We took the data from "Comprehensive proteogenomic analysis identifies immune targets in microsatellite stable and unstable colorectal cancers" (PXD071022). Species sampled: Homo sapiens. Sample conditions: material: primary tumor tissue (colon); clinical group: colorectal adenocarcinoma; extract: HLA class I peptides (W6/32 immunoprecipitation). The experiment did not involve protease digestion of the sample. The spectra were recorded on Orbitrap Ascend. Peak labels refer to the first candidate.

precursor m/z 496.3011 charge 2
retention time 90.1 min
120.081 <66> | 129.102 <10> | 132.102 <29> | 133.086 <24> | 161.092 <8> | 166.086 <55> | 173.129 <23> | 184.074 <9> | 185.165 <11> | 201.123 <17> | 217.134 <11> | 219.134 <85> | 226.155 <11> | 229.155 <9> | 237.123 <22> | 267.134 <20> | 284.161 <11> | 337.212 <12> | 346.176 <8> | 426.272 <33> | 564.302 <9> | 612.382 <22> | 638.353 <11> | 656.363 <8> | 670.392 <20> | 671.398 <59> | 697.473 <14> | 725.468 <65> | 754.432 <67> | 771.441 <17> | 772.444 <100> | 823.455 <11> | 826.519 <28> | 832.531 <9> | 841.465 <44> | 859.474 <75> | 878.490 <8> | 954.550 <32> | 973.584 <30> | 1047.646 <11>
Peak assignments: 132.102 is y1 | 219.134 is y2 | 226.155 is b2 | 426.272 is b4 | 201.123 is y2-H2O
Match: KPLSPLHSL
How sure: fair, 75%
Lower-ranked matches: LTRAGILTF, speculative, 15%
More than one peptide fits the precursor and some of the fragments.
Observed mass: 990.588 Da